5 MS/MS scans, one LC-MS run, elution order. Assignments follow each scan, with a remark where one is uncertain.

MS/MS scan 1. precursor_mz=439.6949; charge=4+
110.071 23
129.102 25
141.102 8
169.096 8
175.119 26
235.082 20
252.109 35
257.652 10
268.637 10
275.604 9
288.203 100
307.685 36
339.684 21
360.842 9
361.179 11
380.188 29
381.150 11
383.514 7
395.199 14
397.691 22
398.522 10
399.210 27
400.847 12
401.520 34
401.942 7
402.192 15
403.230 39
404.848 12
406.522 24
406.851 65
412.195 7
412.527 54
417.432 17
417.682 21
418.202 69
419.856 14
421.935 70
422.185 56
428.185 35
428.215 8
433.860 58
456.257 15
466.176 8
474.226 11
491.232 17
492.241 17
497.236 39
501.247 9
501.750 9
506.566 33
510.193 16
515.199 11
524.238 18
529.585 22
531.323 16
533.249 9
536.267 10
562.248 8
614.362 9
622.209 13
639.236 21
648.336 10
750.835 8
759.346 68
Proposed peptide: APSERS[Phospho]GPAASEHSHR
Match probability: 0.40
Could also be: APS[Phospho]ERSGPAASEHSHR, 0.35; APSERSGPAAS[Phospho]EHSHR, 0.20
Protein: Segment polarity protein dishevelled homolog DVL-3 (DVL3, Q92997)
Protein positions: 620-635
Organism: Homo sapiens
Peaks accounted for (best match):
  110.071 imm(H)
  141.102 a_2
  169.096 b_2
  175.119 y_1
  268.637 y_4++
  399.210 y_3
  412.195 y_7++
  418.202 b_9-H3PO4++
  421.935 y_15++++
  422.185 y_15++++ isotope
  497.236 b_11-H3PO4++
  524.238 b_5-NH3
  536.267 y_4
  562.248 y_15+++
  750.835 y_13++

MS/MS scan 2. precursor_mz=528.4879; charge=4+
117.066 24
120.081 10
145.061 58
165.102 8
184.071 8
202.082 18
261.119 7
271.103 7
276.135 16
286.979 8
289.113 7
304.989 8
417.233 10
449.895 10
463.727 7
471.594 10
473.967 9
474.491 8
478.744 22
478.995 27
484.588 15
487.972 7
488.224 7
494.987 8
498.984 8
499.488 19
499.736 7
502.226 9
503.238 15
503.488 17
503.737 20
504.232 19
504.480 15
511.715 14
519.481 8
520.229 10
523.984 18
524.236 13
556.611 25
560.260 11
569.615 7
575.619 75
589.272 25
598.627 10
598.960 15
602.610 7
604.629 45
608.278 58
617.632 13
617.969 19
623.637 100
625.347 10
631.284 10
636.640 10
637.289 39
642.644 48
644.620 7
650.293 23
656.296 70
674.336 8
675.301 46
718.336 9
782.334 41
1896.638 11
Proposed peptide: SGGSGSESDHT[Phospho]TRSSLRGPR
Match probability: 0.30
Could also be: SGGSGSESDHTTRS[Phospho]SLRGPR, 0.20; SGGSGSESDHTTRSS[Phospho]LRGPR, 0.20; SGGSGSESDHTT[Phospho]RSSLRGPR, 0.20
Protein: Segment polarity protein dishevelled homolog DVL-3 (DVL3, Q92997)
Protein positions: 598-617
Organism: Homo sapiens
Peaks accounted for (best match):
  117.066 a_2
  145.061 b_2
  165.102 y_3++
  184.071 b_3-H2O
  202.082 b_3
  261.119 a_4
  271.103 b_4-H2O
  289.113 b_4
  449.895 y_11+++
  523.984 precursor-H2O++++
  524.236 precursor-NH3++++
  560.260 y_14+++
  589.272 y_15+++
  608.278 y_16+++
  625.347 y_11-H3PO4++
  637.289 y_17+++
  656.296 y_18+++
  674.336 y_11++
  675.301 y_19+++

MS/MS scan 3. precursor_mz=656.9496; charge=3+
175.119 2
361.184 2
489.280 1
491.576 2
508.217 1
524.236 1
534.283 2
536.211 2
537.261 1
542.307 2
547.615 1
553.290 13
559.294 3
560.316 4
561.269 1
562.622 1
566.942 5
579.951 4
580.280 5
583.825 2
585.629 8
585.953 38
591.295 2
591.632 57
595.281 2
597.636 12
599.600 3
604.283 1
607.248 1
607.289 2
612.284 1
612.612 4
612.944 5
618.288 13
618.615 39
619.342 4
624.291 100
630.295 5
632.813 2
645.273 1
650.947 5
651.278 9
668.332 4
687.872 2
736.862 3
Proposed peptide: DGPEHAT[Phospho]RLNGT[Phospho]AKGER
Match probability: 0.99
Chemical formula: C73H123N27O33P2
Protein: Segment polarity protein dishevelled homolog DVL-3 (DVL3, Q92997)
Protein positions: 150-166
Organism: Homo sapiens
Residues whose order the peaks leave open: D1-G2, P3-H5, R8-T12, G15-E16
Peaks accounted for:
  175.119 y_1
  361.184 y_3
  489.280 y_4
  508.217 a_5
  536.211 b_5
  537.261 b_10-H3PO4++
  542.307 y_5-H2O
  560.316 y_5
  591.295 y_10++
  599.600 y_15+++
  607.248 b_6
  624.291 precursor-H3PO4+++
  632.813 y_11-H3PO4++
  650.947 precursor-H2O+++
  651.278 precursor-NH3+++
  668.332 y_12-H3PO4++
  736.862 y_13-H3PO4++

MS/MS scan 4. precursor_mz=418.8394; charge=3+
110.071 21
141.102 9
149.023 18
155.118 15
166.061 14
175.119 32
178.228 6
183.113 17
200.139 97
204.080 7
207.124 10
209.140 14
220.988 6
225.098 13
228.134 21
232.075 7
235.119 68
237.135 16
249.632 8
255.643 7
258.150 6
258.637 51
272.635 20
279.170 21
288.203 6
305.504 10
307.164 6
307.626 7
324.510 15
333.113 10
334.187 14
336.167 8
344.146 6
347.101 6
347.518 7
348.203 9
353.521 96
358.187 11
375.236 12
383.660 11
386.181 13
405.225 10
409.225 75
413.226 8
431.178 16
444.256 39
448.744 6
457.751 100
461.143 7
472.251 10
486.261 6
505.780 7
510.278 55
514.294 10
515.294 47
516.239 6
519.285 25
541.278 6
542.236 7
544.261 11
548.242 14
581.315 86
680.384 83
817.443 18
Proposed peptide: SHHS[Phospho]LAS[Phospho]SLR
Match probability: 0.90
Could also be: SHHS[Phospho]LASS[Phospho]LR, 0.05
Chemical formula: C45H77N17O21P2
Protein: Segment polarity protein dishevelled homolog DVL-3 (DVL3, Q92997)
Protein positions: 636-645
Organism: Homo sapiens
Residues whose order the peaks leave open: S1-H2, H3-A6
Peaks accounted for (best match):
  110.071 imm(H)
  175.119 y_1
  225.098 b_2
  258.150 y_5-H3PO4++
  272.635 b_5-H3PO4++
  288.203 y_2
  344.146 b_3-H2O
  375.236 y_3
  386.181 precursor-H3PO4+++
  431.178 b_4-H3PO4
  444.256 y_4-H3PO4
  515.294 y_5-H3PO4
  542.236 y_4
  544.261 b_5-H3PO4

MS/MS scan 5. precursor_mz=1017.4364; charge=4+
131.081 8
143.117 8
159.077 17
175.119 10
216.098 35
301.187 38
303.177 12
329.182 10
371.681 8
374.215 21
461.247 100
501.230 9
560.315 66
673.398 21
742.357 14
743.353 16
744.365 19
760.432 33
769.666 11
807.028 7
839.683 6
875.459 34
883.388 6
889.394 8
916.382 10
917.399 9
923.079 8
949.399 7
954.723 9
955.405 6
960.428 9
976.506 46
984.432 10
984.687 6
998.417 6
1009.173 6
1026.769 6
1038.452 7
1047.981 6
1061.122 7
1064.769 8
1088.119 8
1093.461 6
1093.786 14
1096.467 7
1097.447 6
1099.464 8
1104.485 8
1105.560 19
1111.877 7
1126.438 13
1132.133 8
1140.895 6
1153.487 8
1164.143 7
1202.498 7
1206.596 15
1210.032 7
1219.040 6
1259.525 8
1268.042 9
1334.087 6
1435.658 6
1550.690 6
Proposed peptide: TGGIGDSRPPS[Phospho]FHPHAGGGS[Phospho]QENLDNDTETDSLVSAQR
Match probability: 0.85
Could also be: TGGIGDS[Phospho]RPPS[Phospho]FHPHAGGGSQENLDNDTETDSLVSAQR, 0.10
Chemical formula: C160H250N52O69P2
Protein: Segment polarity protein dishevelled homolog DVL-3 (DVL3, Q92997)
Protein positions: 106-143
Organism: Homo sapiens
Residues whose order the peaks leave open: T1-G2, G5-D6, S7-R8, P9-L24, N26-D27, T28-E29
Peaks accounted for (best match):
  131.081 a_2
  159.077 b_2
  175.119 y_1
  216.098 b_3
  301.187 a_4
  303.177 y_2
  329.182 b_4
  374.215 y_3
  461.247 y_4
  501.230 b_6
  560.315 y_5
  673.398 y_6
  744.365 b_8
  760.432 y_7
  839.683 b_24+++
  875.459 y_8
  976.506 y_9
  1064.769 b_30+++
  1096.467 b_22-H3PO4++
  1153.487 b_23-H3PO4++
  1206.596 y_11
  1210.032 b_24-H3PO4++
  1435.658 y_13
  1550.690 y_14

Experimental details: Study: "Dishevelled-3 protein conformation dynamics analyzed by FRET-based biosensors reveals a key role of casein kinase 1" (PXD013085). Sample species: Homo sapiens. FLAG-DVL3 immunoprecipitation from HEK293, SDS-PAGE band excision, trypsin then chymotrypsin digestion; 1/10 analysed directly, rest TiO2 phosphopeptide-enriched; nanoLC C18 65 min gradient, Orbitrap Elite or Fusion Lumos, DDA HCD. Recorded for this sample: strain: HEK293; material: immunoprecipitated FLAG-DVL3 gel band from cells; genotype: FLAG-DVL3 overexpression; extract: TiO2 phosphopeptide enrichment; method: nanoLC-MS/MS DDA HCD, 65 min gradient. The proteins had been digested by trypsin. How were the ions fragmented? By HCD.